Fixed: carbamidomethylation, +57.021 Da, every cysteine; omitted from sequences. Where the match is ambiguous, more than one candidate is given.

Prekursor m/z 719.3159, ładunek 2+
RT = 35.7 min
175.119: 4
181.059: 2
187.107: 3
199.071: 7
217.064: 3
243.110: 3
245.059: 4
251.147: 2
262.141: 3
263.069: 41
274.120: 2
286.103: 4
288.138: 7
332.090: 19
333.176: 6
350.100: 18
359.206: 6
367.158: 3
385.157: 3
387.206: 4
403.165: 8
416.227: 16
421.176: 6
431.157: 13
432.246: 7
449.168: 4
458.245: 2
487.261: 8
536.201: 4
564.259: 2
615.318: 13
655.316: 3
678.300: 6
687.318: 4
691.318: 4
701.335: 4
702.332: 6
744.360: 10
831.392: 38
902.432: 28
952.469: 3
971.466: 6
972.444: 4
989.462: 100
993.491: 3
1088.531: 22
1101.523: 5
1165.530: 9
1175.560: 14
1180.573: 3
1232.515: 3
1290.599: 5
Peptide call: M(ox)DSVSASEQAGPSR
Confidence: confident, 99%
Modified residues: oxidation on M1; Monoisotopic mass: 1436.6202 Da; Precursor mass error: -2.0 ppm; Intensity explained: 78%; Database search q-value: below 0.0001; Stretches of unproven order: P12-S13
Ions assigned: y10 (989.462), b2 (263.069), y8 (831.392), y9 (902.432), y11 (1088.531), b3-H2O (332.090), b3 (350.100), y4 (416.227), y12 (1175.560), y6 (615.318), b4-H2O (431.157), y7 (744.360), y5 (487.261), b2-CH4SO (199.071), y3 (359.206), a4 (421.176), y13 (1290.599), b4 (449.168), y10-NH3 (972.444), b2-H2O (245.059), y1 (175.119), precursor-CH4SO²⁺ (687.318), b5 (536.201), b3-CH4SO (286.103), internal SV (187.107)

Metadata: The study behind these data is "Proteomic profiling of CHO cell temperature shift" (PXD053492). The sample analysed here came from Cricetulus griseus. Sample details: strain: CHO-K1 (monoclonal antibody producing); material: cells; medium: SFM-II; treatment: 37 °C (no shift). Cleaved with trypsin. Acquisition: HCD on Orbitrap Eclipse.